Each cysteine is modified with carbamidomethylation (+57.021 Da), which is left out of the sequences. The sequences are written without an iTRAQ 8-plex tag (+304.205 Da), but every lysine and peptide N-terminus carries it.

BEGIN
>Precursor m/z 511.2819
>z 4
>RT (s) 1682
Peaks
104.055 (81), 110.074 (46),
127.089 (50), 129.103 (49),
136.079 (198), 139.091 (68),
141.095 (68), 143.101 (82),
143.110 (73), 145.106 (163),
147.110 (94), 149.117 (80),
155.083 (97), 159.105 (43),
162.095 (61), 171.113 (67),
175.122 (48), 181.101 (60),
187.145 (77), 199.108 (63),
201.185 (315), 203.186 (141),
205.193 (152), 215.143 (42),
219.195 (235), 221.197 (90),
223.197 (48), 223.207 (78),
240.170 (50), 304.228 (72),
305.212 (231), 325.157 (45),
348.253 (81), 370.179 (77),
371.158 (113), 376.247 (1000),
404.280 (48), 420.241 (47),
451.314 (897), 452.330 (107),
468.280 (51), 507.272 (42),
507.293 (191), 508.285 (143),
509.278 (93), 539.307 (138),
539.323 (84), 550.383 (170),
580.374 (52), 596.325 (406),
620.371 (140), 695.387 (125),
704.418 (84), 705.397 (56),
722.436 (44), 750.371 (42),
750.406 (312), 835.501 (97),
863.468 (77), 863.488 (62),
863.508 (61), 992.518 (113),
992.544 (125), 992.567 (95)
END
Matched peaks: 451.314 y1; 550.383 y2; 376.247 b1; 539.307 b2; 596.325 b3; 750.406 b5; 863.488 b6; 992.544 b7; 348.253 a1; 104.055 imm(M); 305.212 intact tag
Candidates:
1) AYGPGIEPTGNMVK (very strong)
Calculated mass: 2041.1128 Da
From protein: Calponin-homology (CH) domain-containing protein (FLNA, A0ABI7VSR4)
Organism: Felis catus
Order not fixed by the main ion series: P4-G5, P8-M12

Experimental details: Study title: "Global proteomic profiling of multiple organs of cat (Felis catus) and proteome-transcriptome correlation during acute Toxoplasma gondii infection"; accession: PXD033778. Species sampled: Felis catus. Recorded for this sample: time: 7 days post-infection. Digestion of the proteins employed trypsin. The experiment used TripleTOF 5600 as its mass spectrometer.